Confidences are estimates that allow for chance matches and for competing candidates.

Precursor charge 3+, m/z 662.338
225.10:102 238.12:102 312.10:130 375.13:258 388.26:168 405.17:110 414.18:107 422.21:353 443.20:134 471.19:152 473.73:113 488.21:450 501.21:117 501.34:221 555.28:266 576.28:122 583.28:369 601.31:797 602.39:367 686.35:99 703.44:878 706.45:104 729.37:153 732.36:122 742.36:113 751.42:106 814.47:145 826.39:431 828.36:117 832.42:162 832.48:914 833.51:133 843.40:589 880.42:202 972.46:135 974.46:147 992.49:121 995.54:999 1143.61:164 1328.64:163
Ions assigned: 375.13 = b3, 388.26 = y4, 471.19 = b4-NH3, 488.21 = b4, 501.34 = y5, 583.28 = b5-H2O, 601.31 = b5, 602.39 = y6, 703.44 = y7, 729.37 = b6, 814.47 = y8-H2O, 832.48 = y8, 843.40 = b7, 972.46 = b8-H2O, 995.54 = y9
Leading candidate: QMDLLQNFYETTLGALK
Confidence: 0.99
Lower-ranked matches: none
Elemental formula: C89H141N21O28S
Cleavages seen: 11 of 16
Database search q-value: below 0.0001
Residues the ladder does not order: Q1-D3, G14-K17

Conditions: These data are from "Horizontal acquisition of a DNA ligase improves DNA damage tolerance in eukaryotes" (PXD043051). The sample under study is from Adineta vaga. Conditions of this sample: material: whole animal soluble protein extract. The protease used was trypsin. The data come from timsTOF Pro.